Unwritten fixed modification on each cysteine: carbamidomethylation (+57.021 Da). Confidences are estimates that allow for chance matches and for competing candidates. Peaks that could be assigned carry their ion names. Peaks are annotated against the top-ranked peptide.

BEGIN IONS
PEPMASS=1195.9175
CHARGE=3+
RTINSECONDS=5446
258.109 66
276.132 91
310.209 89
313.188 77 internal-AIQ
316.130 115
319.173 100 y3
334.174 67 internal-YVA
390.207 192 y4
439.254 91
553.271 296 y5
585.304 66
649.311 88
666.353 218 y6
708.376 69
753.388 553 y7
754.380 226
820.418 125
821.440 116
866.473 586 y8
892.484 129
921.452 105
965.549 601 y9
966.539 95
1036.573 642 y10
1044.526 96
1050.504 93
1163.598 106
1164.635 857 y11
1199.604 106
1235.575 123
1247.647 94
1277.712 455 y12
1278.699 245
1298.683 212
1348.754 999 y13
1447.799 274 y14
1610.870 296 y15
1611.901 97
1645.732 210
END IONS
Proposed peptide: EKMTQIM(ox)FETFNCPAMYVAIQAVLSLYASGR
Match probability: 40%
Next best: EKM(ox)TQIMFETFNCPAMYVAIQAVLSLYASGR, probability 30%; EKMTQIMFETFNCPAM(ox)YVAIQAVLSLYASGR, probability 20%
Localization is not certain.
Observed mass: 3584.731 Da

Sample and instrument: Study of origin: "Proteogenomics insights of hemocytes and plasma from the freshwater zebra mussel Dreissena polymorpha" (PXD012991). Sample: Dreissena polymorpha. The enzyme used for digestion was trypsin. Acquisition was done on Q Exactive.